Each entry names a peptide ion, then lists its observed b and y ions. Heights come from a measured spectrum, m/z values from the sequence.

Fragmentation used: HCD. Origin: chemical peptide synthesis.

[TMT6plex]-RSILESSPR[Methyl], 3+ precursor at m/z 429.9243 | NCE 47
189.135 999 y1
193.639 779 b1^2
237.155 400 b2^2
286.187 440 y2
293.697 160 b3^2
350.239 120 b4^2
373.219 150 y3
386.271 140 b1
414.761 220 b5^2
458.277 140 b6^2
460.251 679 y4
473.303 260 b2
586.387 60 b3
589.294 280 y5
702.378 130 y6
902.494 80 y8

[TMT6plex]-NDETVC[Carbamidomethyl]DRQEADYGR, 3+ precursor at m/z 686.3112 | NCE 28
175.119 60 y1
232.140 10 y2
344.213 10 b1
395.204 999 y3
459.240 120 b2
497.739 200 y8^2
510.231 10 y4
555.252 10 y9^2
581.268 70 y5
588.283 50 b3
610.282 60 b8^2
674.312 10 b9^2
710.310 10 y6
735.326 70 y12^2
738.833 90 b10^2
788.399 40 b5
799.847 110 y13^2
831.865 839 b12^2
838.369 20 y7
857.360 20 y14^2
913.397 30 b13^2
941.907 40 b14^2

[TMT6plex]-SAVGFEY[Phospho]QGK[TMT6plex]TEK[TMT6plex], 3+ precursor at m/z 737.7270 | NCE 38
317.202 639 b1
376.276 769 y1
388.239 999 b2
482.316 250 y4^2
487.308 979 b3
505.318 340 y2
510.826 480 y5^2
544.329 460 b4
574.856 200 y6^2
606.366 569 y3
691.398 300 b5
760.892 50 y8^2
803.408 230 b10^2
820.440 380 b6
834.426 150 y9^2
853.931 110 b11^2
862.937 460 y10^2
912.471 280 y11^2
918.453 140 b12^2
947.989 210 y12^2
1063.470 60 b7
1191.528 50 b8

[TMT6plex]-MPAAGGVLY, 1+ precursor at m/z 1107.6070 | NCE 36
182.081 10 y1
295.165 40 y2
361.211 999 b1
458.263 160 b2
529.301 390 b3
600.338 200 b4
657.359 170 b5
714.381 500 b6
747.404 50 y8
813.449 190 b7
926.533 50 b8

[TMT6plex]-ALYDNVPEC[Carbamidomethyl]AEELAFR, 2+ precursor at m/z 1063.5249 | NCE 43
175.119 380 y1
301.207 999 b1
322.187 80 y2
393.224 80 y3
414.291 450 b2
506.309 210 y4
577.355 130 b3
635.351 120 y5
692.382 529 b4
764.394 30 y6
806.425 390 b5
835.431 30 y7
905.493 170 b6
995.461 60 y8
1221.557 140 y10
1320.625 20 y11
1434.668 70 y12
1549.695 10 y13

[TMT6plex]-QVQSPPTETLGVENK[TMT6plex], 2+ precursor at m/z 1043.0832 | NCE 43
358.229 999 b1
376.276 200 y1
457.297 450 b2
490.319 190 y2
585.356 490 b3
619.361 160 y3
672.388 210 b4
718.430 40 y4
769.441 10 b5
775.451 150 y5
888.535 40 y6
989.583 40 y7
1096.584 10 b8
1118.625 10 y8
1316.726 20 y10
1413.779 20 y11

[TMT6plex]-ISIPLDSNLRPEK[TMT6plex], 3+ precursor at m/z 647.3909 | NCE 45
253.163 70 y2^2
301.689 60 y3^2
343.254 450 b1
376.276 420 y1
379.740 20 y4^2
430.286 999 b2
436.282 40 y5^2
493.303 20 y6^2
505.318 140 y2
536.819 350 y7^2
543.370 649 b3
594.333 30 y8^2
602.371 819 y3
650.875 10 y9^2
669.901 20 b10^2
699.401 260 y10^2
753.507 60 b5
755.943 20 y11^2
758.472 20 y4
799.459 50 y12^2
868.534 150 b6
871.556 20 y5
955.566 40 b7
985.599 10 y6
1069.609 50 b8
1072.631 150 y7
1182.693 20 b9
1187.658 50 y8
1300.742 30 y9
1397.795 250 y10
1597.911 20 y12

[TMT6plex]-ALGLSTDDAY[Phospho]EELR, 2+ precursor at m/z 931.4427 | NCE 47
175.119 999 y1
288.203 539 y2
301.207 939 b1
414.291 360 b2
417.246 150 y3
471.313 529 b3
546.288 40 y4
584.397 260 b4
671.429 120 b5
772.477 50 b6
789.318 30 y5
860.355 160 y6
887.504 60 b7
975.382 50 y7
1002.531 120 b8
1073.568 40 b9